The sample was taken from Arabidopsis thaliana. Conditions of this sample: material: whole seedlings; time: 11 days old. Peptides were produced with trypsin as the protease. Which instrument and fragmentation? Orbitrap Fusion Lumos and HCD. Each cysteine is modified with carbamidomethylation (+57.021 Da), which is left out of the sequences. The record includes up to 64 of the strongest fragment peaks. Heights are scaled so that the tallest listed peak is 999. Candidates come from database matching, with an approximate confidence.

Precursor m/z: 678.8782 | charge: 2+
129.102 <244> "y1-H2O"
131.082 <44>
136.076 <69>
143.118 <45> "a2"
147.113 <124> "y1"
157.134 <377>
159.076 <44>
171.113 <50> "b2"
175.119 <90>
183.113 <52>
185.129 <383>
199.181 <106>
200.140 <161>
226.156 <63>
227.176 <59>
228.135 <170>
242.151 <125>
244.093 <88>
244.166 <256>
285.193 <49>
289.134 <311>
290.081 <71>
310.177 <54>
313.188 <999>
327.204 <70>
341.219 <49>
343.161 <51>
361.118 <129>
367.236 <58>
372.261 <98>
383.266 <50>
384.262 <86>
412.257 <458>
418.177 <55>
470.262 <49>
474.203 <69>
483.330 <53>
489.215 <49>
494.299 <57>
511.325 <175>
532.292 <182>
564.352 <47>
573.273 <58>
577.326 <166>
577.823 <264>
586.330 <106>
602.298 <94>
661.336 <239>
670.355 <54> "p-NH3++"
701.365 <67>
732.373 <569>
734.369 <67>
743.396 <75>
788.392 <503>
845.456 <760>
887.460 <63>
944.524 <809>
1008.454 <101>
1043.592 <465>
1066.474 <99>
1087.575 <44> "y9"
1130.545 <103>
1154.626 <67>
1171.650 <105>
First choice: GLVNNKDLDQLK (prob. 0.90)
PTMs: none | Theoretical neutral mass: 1355.7409 Da | Precursor error: +0.7 ppm | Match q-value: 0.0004
Likely interfering peptide: ALQVVLAECKPK [z=2] - 185.13: b2; 244.17: y2; 313.19: b3; 372.26: y3; 412.26: b4; 511.33: b5; 532.29: y4; 661.34: y5; 732.37: y6; 845.46: y7; 944.52: y8; 1043.59: y9; 1171.65: y10